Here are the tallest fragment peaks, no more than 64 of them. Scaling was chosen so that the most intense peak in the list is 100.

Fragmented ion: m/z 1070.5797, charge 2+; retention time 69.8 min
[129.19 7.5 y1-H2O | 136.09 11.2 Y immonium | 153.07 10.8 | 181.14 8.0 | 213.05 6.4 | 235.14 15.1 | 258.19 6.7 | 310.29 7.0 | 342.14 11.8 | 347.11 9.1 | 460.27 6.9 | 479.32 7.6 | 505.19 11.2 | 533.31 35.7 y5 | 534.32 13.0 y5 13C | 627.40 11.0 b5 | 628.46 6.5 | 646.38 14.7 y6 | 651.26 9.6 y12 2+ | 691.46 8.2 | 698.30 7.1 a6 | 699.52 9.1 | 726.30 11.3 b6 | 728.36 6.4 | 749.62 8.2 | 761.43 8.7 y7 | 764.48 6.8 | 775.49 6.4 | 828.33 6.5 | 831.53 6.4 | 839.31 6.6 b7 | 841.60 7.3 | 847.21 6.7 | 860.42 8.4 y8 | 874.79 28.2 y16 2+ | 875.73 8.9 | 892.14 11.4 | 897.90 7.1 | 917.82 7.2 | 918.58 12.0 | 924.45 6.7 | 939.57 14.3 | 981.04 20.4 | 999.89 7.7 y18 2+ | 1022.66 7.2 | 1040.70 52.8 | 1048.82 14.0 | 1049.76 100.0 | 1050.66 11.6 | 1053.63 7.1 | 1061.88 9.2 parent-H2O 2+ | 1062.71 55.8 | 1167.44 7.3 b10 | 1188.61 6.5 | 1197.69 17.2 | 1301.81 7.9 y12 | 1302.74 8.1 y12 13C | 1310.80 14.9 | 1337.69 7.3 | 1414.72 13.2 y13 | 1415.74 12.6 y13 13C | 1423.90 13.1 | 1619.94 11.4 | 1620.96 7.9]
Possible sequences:
#1 [Carbamyl]-VYSPHVLNLTLVDLPGMTK (confidence 65%)
#2 anything else (confidence 35%)

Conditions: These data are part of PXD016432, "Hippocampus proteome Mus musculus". Source organism: Mus musculus. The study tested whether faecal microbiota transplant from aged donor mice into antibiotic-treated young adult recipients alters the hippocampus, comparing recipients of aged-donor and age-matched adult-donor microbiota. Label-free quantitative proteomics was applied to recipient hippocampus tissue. enzyme=trypsin. Setup: Orbitrap Fusion ETD, HCD. Low-resolution MS/MS; allow 0.5 m/z on fragment masses.